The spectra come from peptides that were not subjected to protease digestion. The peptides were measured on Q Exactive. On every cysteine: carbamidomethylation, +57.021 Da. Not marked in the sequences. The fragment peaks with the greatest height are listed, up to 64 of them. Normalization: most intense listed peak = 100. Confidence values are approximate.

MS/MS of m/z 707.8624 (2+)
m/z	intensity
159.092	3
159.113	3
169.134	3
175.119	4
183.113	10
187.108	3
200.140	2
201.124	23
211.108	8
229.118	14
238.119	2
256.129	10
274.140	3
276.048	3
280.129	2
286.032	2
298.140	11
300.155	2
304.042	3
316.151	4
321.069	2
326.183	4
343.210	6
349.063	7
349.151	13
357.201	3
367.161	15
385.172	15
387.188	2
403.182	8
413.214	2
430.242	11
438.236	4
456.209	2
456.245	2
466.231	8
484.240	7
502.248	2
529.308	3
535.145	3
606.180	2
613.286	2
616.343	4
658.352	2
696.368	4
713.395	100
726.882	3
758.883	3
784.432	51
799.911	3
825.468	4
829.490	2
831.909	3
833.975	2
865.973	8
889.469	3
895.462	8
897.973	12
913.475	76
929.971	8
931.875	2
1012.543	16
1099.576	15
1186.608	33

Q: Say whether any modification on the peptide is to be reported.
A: No, none to report.

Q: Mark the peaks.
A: 175.119 (y1); 343.210 (y3); 430.242 (y4); 529.308 (y5); 616.343 (y6); 713.395 (y7); 357.201 (y7++); 784.432 (y8); 913.475 (y9); 1012.543 (y10); 1099.576 (y11); 1186.608 (y12); 229.118 (b2); 316.151 (b3); 403.182 (b4); 502.248 (b5); 326.183 (y3-NH3); 413.214 (y4-NH3); 696.368 (y7-NH3); 895.462 (y9-H2O); 211.108 (b2-H2O); 298.140 (b3-H2O); 385.172 (b4-H2O); 484.240 (b5-H2O); 613.286 (b6-H2O); 201.124 (a2); 159.113 (internal-VS-CO); 187.108 (internal-VS); 238.119 (internal-APS-H2O); 256.129 (internal-APS); 274.140 (internal-VSS); 300.155 (internal-VEA); 387.188 (internal-SVEA)

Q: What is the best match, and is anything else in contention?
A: EVSSVEAPSVSPAR
Match confidence: 99%
Other candidates: none found

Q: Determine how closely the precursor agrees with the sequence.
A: The computed m/z is 707.8623; the error is therefore +0.2 ppm.

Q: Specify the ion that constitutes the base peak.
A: The ion observed at m/z 713.395 is y7. It represents the last 7 residues (PSVSPAR), charge 1+.

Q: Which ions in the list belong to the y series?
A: y1, y3, y4, y5, y6, y7, y8, y9, y10, y11 and y12.

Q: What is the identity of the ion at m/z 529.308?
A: The peak at m/z 529.308 is assigned to y5, which represents the last 5 residues (VSPAR), charge 1+.